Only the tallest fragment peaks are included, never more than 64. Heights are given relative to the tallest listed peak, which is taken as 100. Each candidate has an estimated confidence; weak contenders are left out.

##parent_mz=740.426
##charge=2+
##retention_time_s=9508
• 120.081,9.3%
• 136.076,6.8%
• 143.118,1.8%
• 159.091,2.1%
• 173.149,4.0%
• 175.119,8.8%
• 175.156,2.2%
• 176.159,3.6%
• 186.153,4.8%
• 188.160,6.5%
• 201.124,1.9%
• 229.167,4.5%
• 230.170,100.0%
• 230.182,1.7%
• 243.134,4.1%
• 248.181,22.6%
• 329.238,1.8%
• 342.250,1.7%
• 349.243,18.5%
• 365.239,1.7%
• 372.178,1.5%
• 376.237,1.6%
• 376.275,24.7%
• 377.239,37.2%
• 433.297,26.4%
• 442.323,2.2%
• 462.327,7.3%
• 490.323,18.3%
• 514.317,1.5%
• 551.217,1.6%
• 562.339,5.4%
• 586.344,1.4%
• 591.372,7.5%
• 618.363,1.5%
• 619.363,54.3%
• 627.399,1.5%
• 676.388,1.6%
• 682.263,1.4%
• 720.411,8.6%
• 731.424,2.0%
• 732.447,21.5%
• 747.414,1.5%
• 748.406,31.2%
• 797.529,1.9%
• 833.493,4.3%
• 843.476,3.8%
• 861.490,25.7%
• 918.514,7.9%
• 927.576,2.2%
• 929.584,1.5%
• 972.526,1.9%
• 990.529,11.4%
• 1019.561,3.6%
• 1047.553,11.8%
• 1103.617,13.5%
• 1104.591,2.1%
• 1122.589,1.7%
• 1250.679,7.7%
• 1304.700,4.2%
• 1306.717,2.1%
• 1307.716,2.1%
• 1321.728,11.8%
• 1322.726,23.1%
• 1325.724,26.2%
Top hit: (+229.16)-FLEELGEGK(+229.16) - 0.99
Modifications: a TMT 6/10/11-plex tag on the N-terminus and a TMT 6/10/11-plex tag on K9; Calculated monoisotopic mass: 1478.8386 Da; Explained intensity: 72%; Bonds covered: 8 of 8; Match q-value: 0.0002; From protein: Double-stranded RNA-specific adenosine deaminase (ADAR, P55265); Protein positions: 146-154; Observed mass: 1478.837 Da; Residues whose order the peaks leave open: none
Explained peaks: y1 (376.275), y2 (433.297), y3 (562.339), y5 (732.447), y7 (990.529), y8 (1103.617), b1 (377.239), b2 (490.323), b3 (619.363), b4 (748.406), b5 (861.490), b6 (918.514), b7 (1047.553), y7-H2O (972.526), b5-H2O (843.476), a1 (349.243), a2 (462.327), a3 (591.372), a4 (720.411), a5 (833.493), a7 (1019.561), parent-H2O++ (731.424), LE internal (243.134), LEE internal (372.178), imm F (120.081), intact tag (230.170)

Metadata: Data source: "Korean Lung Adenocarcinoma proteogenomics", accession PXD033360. Organism of origin: Homo sapiens. Recorded for this sample: material: lung tissue; clinical group: never-smoker lung adenocarcinoma without EGFR or ALK alteration; extract: tryptic peptides, high-pH reversed-phase fraction, global proteome; fraction: 16. The protease used was trypsin. MS instrument: Q Exactive | fragmentation: HCD.